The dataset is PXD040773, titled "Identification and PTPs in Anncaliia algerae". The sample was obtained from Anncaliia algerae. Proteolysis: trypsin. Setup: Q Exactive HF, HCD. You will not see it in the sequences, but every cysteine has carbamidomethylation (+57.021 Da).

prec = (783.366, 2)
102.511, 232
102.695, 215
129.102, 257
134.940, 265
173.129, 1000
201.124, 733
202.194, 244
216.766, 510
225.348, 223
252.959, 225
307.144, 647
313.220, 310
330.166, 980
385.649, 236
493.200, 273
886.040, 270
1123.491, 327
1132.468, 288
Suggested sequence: TVEISQHATYECK
Confidence: 90%
Could also be: -
PTMs: only the fixed ones; Chemical formula: C66H104N18O24S; Calculated mass: 1564.7192 Da; Explained intensity: 55%; Backbone bonds with an ion: 4 of 12; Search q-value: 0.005; Source protein: Ribosomal protein L37a (H312_02280, A0A059EZL8); Position in protein: 27-39; Taxon: Anncaliia algerae; Measured neutral mass: 1564.717 Da
Peak identities: {"y1-H2O": 129.102, "a2": 173.129, "b2": 201.124, "y2": 307.144, "b3": 330.166, "y9": 1123.491}